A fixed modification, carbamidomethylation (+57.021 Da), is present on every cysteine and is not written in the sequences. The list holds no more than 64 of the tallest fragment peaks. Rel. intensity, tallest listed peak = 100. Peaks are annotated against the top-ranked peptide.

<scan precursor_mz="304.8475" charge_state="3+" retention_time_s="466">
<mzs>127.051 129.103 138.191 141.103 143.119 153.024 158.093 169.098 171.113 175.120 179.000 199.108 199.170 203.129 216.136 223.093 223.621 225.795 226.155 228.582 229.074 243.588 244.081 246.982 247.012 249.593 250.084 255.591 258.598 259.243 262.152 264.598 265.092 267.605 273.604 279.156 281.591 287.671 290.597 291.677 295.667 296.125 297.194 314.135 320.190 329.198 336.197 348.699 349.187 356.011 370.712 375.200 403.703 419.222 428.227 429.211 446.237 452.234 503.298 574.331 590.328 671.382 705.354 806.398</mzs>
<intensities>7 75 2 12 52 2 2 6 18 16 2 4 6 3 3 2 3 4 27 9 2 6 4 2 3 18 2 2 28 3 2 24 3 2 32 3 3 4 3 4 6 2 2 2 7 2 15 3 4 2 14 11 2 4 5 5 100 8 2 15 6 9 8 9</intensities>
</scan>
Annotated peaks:
143.119  a2+
158.093  y1-NH3+
171.113  b2+
175.120  y1+
223.621  y4++
262.152  y2+
279.156  y5-NH3++
287.671  y5++
297.194  APK internal
336.197  y6++
349.187  y3+
428.227  y4-H2O+
429.211  y4-NH3+
446.237  y4+
574.331  y5+
671.382  y6+
Sequence: AVAPKPSSR - very strong, 99%
Modified residues: none
Elemental formula: C39H69N13O12
Calculated monoisotopic mass: 911.5189 Da
Matched intensity: 39%
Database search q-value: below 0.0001
Species: Homo sapiens
Stretches of unproven order: A1-V2

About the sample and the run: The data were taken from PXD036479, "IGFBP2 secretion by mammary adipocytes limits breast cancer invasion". The biological material was derived from Homo sapiens. Experimental condition: material: conditioned medium; extract: GFP-trap immunoprecipitation after DTBP cross-linking. Enzymatic digestion was performed using trypsin. For these measurements the instrument was Q Exactive HF and fragmentation was done by HCD.